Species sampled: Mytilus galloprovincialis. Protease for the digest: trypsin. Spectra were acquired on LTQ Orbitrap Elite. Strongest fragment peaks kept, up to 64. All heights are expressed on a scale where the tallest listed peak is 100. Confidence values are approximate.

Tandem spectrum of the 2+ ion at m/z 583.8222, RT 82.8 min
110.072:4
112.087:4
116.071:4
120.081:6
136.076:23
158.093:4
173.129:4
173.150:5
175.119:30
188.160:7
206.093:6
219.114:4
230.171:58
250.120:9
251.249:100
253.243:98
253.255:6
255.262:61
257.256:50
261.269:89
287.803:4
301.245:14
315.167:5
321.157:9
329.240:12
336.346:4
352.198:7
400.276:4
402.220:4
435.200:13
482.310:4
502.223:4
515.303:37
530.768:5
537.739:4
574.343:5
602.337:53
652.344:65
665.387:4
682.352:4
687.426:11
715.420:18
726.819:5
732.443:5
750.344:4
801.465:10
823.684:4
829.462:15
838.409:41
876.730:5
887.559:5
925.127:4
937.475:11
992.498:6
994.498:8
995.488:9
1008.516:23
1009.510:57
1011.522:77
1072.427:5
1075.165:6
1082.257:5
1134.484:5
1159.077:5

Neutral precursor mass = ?
It is 1165.630 Da, since (m/z − 1.00728) × 2 gives that value.

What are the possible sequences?
[+229.1629]-VADSLNYR (prob. 99%)

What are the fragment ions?
immonium R-NH3	112.087
immonium Y	136.076
y1-NH3+	158.093
y1+	175.119
whole tag	230.171
a1+	301.245
int. SLN	315.167
y2-NH3+	321.157
b1+	329.240
b2+	400.276
y3-NH3+	435.200
b3+	515.303
a4+	574.343
b4+	602.337
y5+	652.344
a5+	687.426
b5+	715.420
y6-NH3+	750.344
a6+	801.465
b6+	829.462
y7+	838.409

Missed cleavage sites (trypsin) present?
It has none.

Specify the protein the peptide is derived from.
Doublecortin domain-containing protein (MGAL_10B071008, A0A8B6FSL6), residues 35 to 42.

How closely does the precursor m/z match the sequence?
+0.4 ppm, based on a calculated m/z of 583.8220.

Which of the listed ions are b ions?
b1, b2, b3, b4, b5 and b6.